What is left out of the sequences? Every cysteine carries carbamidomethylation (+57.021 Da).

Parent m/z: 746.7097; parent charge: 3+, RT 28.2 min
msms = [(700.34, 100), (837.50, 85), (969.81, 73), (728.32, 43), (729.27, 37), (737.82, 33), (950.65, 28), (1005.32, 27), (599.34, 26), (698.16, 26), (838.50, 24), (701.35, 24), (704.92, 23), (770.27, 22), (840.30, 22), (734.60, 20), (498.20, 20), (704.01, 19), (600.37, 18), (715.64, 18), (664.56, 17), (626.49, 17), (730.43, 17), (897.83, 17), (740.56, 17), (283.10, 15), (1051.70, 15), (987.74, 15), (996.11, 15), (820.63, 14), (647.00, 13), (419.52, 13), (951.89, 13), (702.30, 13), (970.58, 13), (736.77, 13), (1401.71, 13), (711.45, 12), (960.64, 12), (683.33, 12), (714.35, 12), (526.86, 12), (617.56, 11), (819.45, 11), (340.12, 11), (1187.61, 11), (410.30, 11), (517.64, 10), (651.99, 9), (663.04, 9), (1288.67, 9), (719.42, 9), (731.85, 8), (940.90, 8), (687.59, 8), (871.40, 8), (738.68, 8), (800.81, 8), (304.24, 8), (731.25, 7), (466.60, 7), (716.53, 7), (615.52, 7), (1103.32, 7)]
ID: GATAGSDGKLESITLHTTGHER
Match confidence: near certain
Modified residues: none
Molecular formula: C92H152N30O35
Bond coverage: 12 of 21
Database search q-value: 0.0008
Neutral mass: 2237.107 Da
Order taken from the database: G1-T3, D7-E11, S12-I13, G19-H20, E21-R22
Ions assigned:
304.24 y2
498.20 y4
599.34 y5
700.34 y6
837.50 y7
419.52 y7²⁺
950.65 y8
1051.70 y9
626.49 y11²⁺
897.83 y16²⁺
940.90 y17²⁺
969.81 y18²⁺
647.00 y18³⁺
1005.32 y19²⁺
1187.61 b13
1288.67 b14
1401.71 b15
770.27 b16²⁺
820.63 b17²⁺
871.40 b18²⁺
819.45 y7-H2O
283.10 b4-H2O
340.12 b5-H2O
838.50 y7 isotope

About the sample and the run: Sample source (organism): Cutibacterium granulosum DSM 20700. The protein sample was treated with trypsin for digestion. MS instrument: Orbitrap Fusion Lumos | fragmentation: CID. The fragment scans are low resolution (about ±0.5 m/z).